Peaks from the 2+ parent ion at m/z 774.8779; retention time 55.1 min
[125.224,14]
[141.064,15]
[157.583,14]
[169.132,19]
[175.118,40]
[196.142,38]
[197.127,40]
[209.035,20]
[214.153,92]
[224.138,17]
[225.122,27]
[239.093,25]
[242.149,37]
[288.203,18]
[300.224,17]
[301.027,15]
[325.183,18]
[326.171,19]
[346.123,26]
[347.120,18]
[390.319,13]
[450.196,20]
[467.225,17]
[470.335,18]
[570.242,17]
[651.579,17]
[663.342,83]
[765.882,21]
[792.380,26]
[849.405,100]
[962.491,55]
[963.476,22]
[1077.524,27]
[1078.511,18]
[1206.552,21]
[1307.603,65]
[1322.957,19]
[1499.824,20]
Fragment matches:
y1 +R	175.118
y3 +YE	467.225
y5 +PV	663.342
y6 +E	792.380
y7 +G	849.405
y8 +L	962.491
y9 +D	1077.524
y10 +E	1206.552
y11 +T	1307.603
b2 +QL	242.149
y3-NH3	450.196
b2-H2O	224.138
b2-NH3	225.122
b3-H2O	325.183
b3-NH3	326.171
b5-NH3	570.242
a2	214.153
int(PV-CO)	169.132
int(PV)	197.127
int(TED)	346.123
First choice: QLTEDLGEPVYER - 99%
PTMs: none | Elemental formula: C67H105N17O25 | Share of listed intensity explained: 69% | Bonds covered: 9 of 12 | Observed mass: 1547.741 Da | Residues whose order the peaks leave open: Q1-L2, P9-V10, Y11-E12

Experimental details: Organism(s): Nitrospira moscoviensis. Conditions of this sample: run type: fraction series; strain: M-1; genome: NZ_CP011801.1; material: cells; medium: NOB mineral salts medium with nitrite; setting: membrane bioreactor, steady state; extract: soluble protein fraction, high pH reversed-phase fractionated; fraction: high pH fraction 2. The protease here was trypsin. Note that the instrument was Q Exactive.